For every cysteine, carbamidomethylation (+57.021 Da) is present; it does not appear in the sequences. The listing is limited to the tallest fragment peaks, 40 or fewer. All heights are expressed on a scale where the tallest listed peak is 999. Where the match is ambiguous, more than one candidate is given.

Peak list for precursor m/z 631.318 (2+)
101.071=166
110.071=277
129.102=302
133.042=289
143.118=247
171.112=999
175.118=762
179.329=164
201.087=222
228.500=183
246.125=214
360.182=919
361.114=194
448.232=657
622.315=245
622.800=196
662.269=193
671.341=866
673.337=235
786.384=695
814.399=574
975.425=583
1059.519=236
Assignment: VAVSADRDCIR
Chance of being right: 90%
Modifications: only the fixed ones | Chemical formula: C50H88N18O18S | Calculated monoisotopic mass: 1260.6245 Da | Explained intensity: 58% | Backbone bonds with an ion: 4 of 10 | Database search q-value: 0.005
Peak assignments:
  171.112 b2
  360.182 y5++
  175.118 y1
  448.232 y3
  975.425 y8-NH3
  814.399 b8
  133.042 C(cam) immonium
  143.118 a2
  622.315 parent-H2O++
  622.800 parent-NH3++

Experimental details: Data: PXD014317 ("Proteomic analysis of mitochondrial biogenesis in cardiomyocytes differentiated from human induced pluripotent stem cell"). The study covers Homo sapiens and Mus musculus. Sample details: material: iPSC-derived cardiomyocytes; time: day 105 of differentiation; extract: mitochondria-enriched protein extract. Digestion: trypsin. Data acquired on Q Exactive.